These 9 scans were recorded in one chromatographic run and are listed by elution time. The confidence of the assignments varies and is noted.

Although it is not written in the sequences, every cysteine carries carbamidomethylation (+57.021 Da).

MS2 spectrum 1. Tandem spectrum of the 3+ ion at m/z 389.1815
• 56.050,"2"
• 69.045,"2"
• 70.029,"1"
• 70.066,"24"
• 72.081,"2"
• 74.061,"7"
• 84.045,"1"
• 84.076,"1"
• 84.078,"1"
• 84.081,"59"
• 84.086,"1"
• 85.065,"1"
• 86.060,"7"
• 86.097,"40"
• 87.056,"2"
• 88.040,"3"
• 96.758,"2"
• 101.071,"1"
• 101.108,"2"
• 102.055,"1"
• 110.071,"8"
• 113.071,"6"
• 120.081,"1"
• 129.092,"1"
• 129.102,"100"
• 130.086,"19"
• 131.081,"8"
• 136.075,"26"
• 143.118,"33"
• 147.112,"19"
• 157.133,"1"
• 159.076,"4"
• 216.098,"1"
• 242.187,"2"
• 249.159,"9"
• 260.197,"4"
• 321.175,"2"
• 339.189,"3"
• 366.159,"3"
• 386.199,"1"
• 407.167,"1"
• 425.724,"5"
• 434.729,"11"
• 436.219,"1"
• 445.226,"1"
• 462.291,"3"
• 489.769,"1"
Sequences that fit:
1. GTYLATCHDK, 70%
Explained peaks:
ion	m/z
y1++	74.061
imm K-NH3	84.081
imm L/I	86.097
imm D	88.040
imm K	101.108
imm H	110.071
y1-H2O	129.102
y1-NH3	130.086
a2	131.081
imm Y	136.075
y1	147.112
b2	159.076
y6++	366.159

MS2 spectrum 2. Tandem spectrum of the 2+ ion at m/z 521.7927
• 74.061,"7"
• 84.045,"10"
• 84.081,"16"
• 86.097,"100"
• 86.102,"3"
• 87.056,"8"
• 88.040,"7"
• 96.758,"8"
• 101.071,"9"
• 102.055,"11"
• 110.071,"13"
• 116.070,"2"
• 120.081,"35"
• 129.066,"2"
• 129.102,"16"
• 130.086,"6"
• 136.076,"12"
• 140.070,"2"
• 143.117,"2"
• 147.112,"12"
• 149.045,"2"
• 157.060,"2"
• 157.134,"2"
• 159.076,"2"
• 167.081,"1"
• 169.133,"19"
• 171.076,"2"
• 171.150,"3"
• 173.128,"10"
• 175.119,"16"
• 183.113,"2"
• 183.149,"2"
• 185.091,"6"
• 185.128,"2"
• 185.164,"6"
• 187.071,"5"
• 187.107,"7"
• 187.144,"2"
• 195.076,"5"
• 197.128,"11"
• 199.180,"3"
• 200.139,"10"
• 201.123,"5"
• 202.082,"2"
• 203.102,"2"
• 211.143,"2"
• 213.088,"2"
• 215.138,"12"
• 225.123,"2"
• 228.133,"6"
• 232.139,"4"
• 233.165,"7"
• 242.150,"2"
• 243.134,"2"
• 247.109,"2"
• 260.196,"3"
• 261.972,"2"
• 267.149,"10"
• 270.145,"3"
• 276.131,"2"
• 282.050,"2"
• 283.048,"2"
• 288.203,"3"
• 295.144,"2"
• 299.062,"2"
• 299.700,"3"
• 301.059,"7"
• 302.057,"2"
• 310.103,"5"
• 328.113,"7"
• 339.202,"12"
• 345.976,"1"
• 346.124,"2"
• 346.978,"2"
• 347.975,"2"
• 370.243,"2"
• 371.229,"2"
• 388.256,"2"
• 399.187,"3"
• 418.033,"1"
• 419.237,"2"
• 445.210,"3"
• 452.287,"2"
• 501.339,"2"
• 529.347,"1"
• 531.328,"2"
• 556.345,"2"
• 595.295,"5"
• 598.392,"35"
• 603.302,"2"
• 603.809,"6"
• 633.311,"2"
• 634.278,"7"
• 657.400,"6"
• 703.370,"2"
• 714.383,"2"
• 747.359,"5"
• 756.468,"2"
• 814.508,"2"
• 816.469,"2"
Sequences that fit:
1. ETDVPIQLK, 70%
2. ETDVPLQLK, 30%
These differ only by I and L, which have the same mass.
Explained peaks (first sequence):
ion	m/z
imm T	74.061
imm E-H2O	84.045
imm K-NH3	84.081
imm L/I	86.097
imm D	88.040
imm Q	101.071
a1	102.055
y1-H2O	129.102
y1-NH3	130.086
y1	147.112
a2	203.102
b2-H2O	213.088
y2	260.196
y5++	299.700
b3-H2O	328.113
int. PIQ	339.202
b3	346.124
y3-H2O	370.243
y3-NH3	371.229
y3	388.256
int. PIQL	452.287
y4	501.339
y5	598.392

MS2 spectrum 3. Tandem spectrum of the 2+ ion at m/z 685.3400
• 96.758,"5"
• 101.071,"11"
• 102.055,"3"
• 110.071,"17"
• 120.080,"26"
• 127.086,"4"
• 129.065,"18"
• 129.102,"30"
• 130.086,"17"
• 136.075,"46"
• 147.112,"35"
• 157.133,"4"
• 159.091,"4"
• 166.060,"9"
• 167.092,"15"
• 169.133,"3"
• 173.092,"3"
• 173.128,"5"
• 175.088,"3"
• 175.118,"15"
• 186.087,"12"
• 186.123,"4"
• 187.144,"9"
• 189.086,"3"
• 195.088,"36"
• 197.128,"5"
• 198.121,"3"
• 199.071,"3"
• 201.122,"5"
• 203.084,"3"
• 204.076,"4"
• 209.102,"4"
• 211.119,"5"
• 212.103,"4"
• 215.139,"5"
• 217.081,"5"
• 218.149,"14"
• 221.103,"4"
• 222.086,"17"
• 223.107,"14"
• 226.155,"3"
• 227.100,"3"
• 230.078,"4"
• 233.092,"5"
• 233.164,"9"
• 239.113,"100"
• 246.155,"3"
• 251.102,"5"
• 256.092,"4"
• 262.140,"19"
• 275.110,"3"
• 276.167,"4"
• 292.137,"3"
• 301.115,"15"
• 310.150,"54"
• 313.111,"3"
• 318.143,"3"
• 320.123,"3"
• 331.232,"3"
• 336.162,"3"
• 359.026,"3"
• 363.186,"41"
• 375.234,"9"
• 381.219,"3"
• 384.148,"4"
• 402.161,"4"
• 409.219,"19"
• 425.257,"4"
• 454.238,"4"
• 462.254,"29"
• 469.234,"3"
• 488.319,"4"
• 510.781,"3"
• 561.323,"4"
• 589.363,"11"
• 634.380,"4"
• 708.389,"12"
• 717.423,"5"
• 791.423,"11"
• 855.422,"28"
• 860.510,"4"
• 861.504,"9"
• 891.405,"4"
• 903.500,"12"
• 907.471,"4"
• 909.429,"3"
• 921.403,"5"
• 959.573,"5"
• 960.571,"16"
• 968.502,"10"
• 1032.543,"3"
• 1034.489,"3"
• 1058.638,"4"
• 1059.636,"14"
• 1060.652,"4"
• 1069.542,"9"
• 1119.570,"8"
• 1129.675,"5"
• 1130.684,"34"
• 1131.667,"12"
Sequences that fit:
1. AGGDTIM[Oxidation]FVVTDK, 99%
Molecular formula: C59H96N14O21S | Explained intensity: 31% | Source protein: PDZ domain-containing protein (TRIADDRAFT_52081, B3RLQ2) | Order not shown by the fragments: A1-G2
Explained peaks:
ion	m/z
a2	101.071
imm F	120.080
b2	129.065
y1-H2O	129.102
y1-NH3	130.086
y1	147.112
b3	186.087
int. GGD	230.078
y2	262.140
b4	301.115
y3	363.186
b5-H2O	384.148
b5	402.161
y4	462.254
y5	561.323
y6	708.389
y7-CH4SO	791.423
y7	855.422
y8	968.502
Probable second peptide in the scan: THAVVSDLTLLAK (2+, m/z 684.40): y2 218.149, b2 239.113, b3 310.150, y3 331.232, b4 409.219, y8 860.510, y9 959.573, y10 1058.638, y11 1129.675

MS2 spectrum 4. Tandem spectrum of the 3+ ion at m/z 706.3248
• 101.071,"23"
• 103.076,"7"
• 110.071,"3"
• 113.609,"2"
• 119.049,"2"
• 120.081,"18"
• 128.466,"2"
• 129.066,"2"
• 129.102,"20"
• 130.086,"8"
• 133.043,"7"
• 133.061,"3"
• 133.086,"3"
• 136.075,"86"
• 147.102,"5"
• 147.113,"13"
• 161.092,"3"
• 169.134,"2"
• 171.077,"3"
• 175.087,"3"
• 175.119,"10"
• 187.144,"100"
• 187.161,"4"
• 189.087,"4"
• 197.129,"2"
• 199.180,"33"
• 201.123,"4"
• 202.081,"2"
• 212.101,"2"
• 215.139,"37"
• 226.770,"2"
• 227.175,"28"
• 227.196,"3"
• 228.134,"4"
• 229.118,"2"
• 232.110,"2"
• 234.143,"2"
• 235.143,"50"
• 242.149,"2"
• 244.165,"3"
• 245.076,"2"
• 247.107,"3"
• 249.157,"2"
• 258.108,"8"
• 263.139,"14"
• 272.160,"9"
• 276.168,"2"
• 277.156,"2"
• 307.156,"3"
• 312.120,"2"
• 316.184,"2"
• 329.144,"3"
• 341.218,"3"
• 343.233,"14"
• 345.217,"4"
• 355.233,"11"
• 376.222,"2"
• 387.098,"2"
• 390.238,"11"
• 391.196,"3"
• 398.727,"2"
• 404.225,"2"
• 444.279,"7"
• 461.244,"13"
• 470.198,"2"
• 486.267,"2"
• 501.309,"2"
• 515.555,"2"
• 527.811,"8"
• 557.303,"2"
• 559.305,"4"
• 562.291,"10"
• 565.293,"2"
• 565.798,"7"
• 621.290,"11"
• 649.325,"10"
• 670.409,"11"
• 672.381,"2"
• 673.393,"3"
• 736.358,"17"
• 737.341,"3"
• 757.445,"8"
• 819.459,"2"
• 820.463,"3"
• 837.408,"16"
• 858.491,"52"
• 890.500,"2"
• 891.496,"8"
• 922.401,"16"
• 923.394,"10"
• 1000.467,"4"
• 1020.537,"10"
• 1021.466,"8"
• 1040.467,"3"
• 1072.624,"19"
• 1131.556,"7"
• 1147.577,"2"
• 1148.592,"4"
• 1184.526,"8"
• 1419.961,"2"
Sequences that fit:
1. LLQMAGVEDCYTSSTGQTR, 99%
Molecular formula: C86H141N25O33S2 | Explained intensity: 30% | Source protein: Small ribosomal subunit protein uS5 (TRIADDRAFT_37229, B3RPU7) | Order not shown by the fragments: M4-C10
Explained peaks:
ion	m/z
imm Q	101.071
imm C(cam)	133.043
imm Y	136.075
y1	175.119
a2	199.180
b2	227.175
int. AGV	228.134
y2	276.168
b3	355.233
y3	404.225
y4	461.244
y5	562.291
y6	649.325
y7	736.358
y8	837.408
y9	1000.467
Probable second peptide in the scan: YVQEAFIDTPVK (2+, m/z 705.37): y1 147.113, b2 263.139, y3 343.233, b3 391.196, y4 444.279, y5 559.305, y7 819.459, y8 890.500

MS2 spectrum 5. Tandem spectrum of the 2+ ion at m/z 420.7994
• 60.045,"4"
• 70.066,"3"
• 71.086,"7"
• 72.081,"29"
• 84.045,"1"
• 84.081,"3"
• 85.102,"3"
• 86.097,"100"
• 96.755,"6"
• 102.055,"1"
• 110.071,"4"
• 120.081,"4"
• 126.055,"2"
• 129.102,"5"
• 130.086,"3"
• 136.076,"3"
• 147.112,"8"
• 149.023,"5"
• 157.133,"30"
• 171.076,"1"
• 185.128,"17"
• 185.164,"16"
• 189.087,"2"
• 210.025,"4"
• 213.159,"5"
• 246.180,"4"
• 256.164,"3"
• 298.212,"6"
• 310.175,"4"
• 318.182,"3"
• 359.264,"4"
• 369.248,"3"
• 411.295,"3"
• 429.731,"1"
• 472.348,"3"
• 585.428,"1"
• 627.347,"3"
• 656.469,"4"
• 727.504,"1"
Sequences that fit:
1. LAALLLVK, 99%
Molecular formula: C41H77N9O9 | Explained intensity: 80% | Source protein: Phosphotransferase (TRIADDRAFT_50939, B3S8Y6) | Order not shown by the fragments: none
Explained peaks:
ion	m/z
imm V	72.081
imm K-NH3	84.081
imm L/I	86.097
y1-H2O	129.102
y1-NH3	130.086
y1	147.112
a2	157.133
b2	185.128
int. LV-CO	185.164
int. LV	213.159
y2	246.180
b3	256.164
int. ALL	298.212
y3	359.264
b4	369.248
int. ALLL	411.295
y4	472.348
y5	585.428
y6	656.469
y7	727.504

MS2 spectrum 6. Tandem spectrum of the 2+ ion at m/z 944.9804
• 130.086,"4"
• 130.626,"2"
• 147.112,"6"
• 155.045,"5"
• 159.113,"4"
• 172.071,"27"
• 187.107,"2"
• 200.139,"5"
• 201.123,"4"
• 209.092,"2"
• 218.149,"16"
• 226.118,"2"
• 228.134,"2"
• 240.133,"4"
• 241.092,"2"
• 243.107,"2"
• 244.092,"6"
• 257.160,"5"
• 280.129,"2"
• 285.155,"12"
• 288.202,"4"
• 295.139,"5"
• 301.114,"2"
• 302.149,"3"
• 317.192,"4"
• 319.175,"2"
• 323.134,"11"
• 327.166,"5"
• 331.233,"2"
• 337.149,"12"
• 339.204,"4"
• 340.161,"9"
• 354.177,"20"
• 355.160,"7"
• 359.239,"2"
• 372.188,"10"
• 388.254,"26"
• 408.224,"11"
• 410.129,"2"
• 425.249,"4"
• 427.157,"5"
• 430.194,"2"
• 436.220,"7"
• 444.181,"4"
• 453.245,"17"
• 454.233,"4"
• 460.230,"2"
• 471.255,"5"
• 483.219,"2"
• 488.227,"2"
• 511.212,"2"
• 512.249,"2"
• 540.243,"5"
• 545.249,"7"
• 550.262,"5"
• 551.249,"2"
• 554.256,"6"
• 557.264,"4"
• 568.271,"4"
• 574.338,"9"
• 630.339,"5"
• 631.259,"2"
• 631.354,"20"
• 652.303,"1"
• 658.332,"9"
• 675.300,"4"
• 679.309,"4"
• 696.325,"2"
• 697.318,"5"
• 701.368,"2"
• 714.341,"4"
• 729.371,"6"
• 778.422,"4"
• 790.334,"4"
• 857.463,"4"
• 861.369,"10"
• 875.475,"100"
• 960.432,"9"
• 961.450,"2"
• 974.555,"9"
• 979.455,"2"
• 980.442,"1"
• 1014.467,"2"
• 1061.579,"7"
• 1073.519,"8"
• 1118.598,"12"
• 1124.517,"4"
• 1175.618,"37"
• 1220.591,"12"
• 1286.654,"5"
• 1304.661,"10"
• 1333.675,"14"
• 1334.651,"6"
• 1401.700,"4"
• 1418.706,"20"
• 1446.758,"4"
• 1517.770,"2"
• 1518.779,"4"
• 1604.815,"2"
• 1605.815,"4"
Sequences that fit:
1. GNLSVNEGGSVPFGWGIAK, 99%
Molecular formula: C85H129N23O26 | Explained intensity: 64% | Source protein: long-chain-fatty-acid--CoA ligase (TRIADDRAFT_49993, B3RRR3) | Order not shown by the fragments: G1-N2, S10-V11
Explained peaks:
ion	m/z
y1-NH3	130.086
y1	147.112
b2-NH3	155.045
int. SV-CO	159.113
b2	172.071
int. SV	187.107
y2-H2O	200.139
y2-NH3	201.123
y2	218.149
int. NL	228.134
int. NE	244.092
a3	257.160
b3	285.155
int. NEG	301.114
int. PFG	302.149
y3	331.233
b4-H2O	354.177
b4-NH3	355.160
b4	372.188
y4	388.254
int. SVNE	430.194
b5-H2O	453.245
b5-NH3	454.233
b5	471.255
int. PFGW	488.227
int. PFGWG	545.249
b6-NH3	568.271
y5	574.338
y6	631.354
int. PFGWGI	658.332
b7-H2O	696.325
b7-NH3	697.318
b7	714.341
y7	778.422
y8	875.475
y10	1061.579
y11	1118.598
y12	1175.618
y13-H2O	1286.654
y13	1304.661
y14	1418.706
y15	1517.770
y16	1604.815
y16 isotope	1605.815

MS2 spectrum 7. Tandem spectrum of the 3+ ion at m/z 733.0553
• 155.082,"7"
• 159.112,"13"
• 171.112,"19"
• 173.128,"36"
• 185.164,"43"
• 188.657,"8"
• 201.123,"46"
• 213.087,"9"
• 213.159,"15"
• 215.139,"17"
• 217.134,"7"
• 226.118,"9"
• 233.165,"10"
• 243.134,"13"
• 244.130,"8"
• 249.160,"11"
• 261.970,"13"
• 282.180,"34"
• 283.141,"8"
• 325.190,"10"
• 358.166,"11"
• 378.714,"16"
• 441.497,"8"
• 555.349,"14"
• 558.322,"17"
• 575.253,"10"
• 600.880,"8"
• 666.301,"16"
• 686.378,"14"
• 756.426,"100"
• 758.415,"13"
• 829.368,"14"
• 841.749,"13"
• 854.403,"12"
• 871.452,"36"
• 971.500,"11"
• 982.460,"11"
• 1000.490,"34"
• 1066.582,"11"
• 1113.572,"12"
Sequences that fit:
1. IVSVGVSVDDLLEDPTGPSGLK, 90%
Molecular formula: C96H161N23O35 | Explained intensity: 61% | Source protein: Alanine--tRNA ligase (TRIADDRAFT_23916, B3RVT0) | Order not shown by the fragments: I1-V2, S3-V6, S7-D10, P15-T16, G17-S19, G20-K22
Explained peaks:
ion	m/z
int. GP	155.082
y3++	159.112
int. GL	171.112
a2	185.164
int. DP	213.087
b2	213.159
int. LE-CO	215.139
int. SVG-H2O	226.118
int. LE	243.134
int. SVG	244.130
b3-H2O	282.180
y8++	378.714
b6	555.349
y6	558.322
y8	756.426
y9	871.452
b10	971.500
y10	1000.490
b11-H2O	1066.582
y11	1113.572

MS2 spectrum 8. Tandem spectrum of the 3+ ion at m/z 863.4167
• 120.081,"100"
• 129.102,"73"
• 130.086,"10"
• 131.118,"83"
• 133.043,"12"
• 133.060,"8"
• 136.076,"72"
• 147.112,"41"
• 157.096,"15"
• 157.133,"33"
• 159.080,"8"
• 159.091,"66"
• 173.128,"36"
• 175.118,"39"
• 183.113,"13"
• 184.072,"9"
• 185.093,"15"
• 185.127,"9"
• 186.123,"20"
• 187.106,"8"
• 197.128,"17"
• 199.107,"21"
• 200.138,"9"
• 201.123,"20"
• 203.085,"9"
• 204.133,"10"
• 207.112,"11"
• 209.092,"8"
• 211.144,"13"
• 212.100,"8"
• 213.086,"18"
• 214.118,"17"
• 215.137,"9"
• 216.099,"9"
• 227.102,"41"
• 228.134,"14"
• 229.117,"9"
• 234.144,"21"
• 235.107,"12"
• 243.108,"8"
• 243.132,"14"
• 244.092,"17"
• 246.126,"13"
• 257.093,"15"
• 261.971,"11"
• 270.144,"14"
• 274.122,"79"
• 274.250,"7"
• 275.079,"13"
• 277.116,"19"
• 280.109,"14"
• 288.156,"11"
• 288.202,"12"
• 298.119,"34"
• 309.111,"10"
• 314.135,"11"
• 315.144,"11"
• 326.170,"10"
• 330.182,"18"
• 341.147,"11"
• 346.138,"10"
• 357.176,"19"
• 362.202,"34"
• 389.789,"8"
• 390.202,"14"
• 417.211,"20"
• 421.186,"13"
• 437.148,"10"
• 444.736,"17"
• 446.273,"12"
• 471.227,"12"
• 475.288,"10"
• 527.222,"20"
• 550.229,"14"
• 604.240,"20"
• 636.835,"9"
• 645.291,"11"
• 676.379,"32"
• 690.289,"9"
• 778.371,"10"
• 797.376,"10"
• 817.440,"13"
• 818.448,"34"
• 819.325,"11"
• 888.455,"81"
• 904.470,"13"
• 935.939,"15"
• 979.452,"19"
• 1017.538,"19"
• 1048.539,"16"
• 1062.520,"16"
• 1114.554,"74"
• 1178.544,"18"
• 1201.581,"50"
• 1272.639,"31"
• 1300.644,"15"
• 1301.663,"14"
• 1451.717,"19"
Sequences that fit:
1. CNSELSQLDQLVSPEPDVMSIAR, 90%
Molecular formula: C107H178N30O40S2 | Explained intensity: 19% | Source protein: PPM-type phosphatase domain-containing protein (TRIADDRAFT_52773, B3RKA5) | Order not shown by the fragments: C1-N2, S3-L5, S6-Q7, L8-L11, P14-E15, P16-D17, V18-M19, S20-A22
Explained peaks:
ion	m/z
a1	133.043
y1	175.118
b2	275.079
y6-NH3++	330.182
y8++	444.736
y4	446.273
b5	604.240
y6	676.379
b7	819.325
y8	888.455
y10	1114.554
y11	1201.581
y12	1300.644

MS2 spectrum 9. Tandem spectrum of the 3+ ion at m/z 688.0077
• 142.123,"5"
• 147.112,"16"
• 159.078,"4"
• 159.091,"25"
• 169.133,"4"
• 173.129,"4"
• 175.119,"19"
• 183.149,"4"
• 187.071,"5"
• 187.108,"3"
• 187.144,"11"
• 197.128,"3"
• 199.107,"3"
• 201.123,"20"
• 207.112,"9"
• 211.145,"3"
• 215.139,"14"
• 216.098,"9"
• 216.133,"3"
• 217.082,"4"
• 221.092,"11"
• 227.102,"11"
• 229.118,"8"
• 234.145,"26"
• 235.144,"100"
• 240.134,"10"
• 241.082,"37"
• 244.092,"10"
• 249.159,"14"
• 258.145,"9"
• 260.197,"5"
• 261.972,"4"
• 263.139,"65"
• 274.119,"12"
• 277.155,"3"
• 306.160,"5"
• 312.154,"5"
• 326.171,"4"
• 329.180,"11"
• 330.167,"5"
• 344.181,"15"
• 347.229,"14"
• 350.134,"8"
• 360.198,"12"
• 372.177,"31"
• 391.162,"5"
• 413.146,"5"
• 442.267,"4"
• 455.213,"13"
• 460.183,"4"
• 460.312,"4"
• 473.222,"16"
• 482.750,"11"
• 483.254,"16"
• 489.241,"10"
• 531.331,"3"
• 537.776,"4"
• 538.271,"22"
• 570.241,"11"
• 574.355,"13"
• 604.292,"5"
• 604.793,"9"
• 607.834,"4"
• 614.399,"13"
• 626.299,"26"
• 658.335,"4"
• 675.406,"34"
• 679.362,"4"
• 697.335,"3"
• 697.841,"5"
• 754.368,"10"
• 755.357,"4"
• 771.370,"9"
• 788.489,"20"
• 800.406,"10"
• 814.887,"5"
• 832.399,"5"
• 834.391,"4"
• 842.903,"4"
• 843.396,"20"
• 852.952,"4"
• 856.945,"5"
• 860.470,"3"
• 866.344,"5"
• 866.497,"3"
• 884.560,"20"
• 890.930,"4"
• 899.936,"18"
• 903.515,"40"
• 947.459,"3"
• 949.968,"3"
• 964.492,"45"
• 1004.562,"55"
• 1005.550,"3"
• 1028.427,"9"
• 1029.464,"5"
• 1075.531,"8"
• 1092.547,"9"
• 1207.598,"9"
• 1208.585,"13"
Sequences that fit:
1. YGEITECVIMHDPITKR, 90%
Molecular formula: C89H144N24O28S2 | Explained intensity: 6% | Source protein: RRM domain-containing protein (TRIADDRAFT_28865, B3S4I1) | Order not shown by the fragments: T5-M10, H11-D12, P13-K16
Explained peaks:
ion	m/z
y1	175.119
b2	221.092
b3	350.134
y5	614.399
y13++	800.406
y14++	856.945
y7	866.497
y16++	949.968

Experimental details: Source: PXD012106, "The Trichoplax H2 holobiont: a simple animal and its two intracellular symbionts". The sample was obtained from Trichoplax sp. H2. Sample details: material: whole animals. The proteins were cleaved with trypsin. These are HCD spectra acquired on Q Exactive.